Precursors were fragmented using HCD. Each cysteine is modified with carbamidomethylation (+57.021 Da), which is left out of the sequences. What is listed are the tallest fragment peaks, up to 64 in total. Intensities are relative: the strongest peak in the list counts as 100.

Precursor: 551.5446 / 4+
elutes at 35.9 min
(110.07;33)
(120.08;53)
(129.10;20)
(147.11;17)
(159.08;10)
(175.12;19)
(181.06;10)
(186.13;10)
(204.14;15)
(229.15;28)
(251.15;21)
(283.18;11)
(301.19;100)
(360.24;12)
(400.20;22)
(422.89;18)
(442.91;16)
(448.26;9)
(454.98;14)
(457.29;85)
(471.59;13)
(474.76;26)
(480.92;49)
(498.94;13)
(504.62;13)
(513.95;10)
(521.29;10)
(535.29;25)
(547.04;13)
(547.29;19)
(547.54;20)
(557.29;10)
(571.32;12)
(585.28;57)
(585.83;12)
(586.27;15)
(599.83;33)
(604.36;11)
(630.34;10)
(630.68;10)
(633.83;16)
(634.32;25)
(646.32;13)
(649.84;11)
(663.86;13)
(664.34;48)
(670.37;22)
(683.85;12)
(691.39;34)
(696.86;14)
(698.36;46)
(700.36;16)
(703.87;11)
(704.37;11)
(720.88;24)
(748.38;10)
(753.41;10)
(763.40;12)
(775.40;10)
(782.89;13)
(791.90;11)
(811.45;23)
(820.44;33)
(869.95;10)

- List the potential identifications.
  RQDAGGILHIHQNVESFPGK
Est. probability: 0.99

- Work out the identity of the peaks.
  110.07 immonium H
120.08 immonium F
129.10 y1-H2O
147.11 y1
186.13 y2-H2O
204.14 y2
251.15 internal LH
283.18 y3-H2O
301.19 y3
400.20 b3
442.91 b12^3+
448.26 y4
474.76 b9^2+
480.92 b13^3+
513.95 b14^3+
535.29 y5
547.04 parent-H2O^4+
547.29 parent-NH3^4+
547.54 parent-NH3^4+ iso1
585.28 b6
599.83 b11^2+
646.32 y6-H2O
663.86 b12^2+
664.34 y6
670.37 a7
696.86 y12^2+
698.36 b7
720.88 b13^2+
753.41 y13^2+
763.40 y7
811.45 b8
869.95 b16-NH3^2+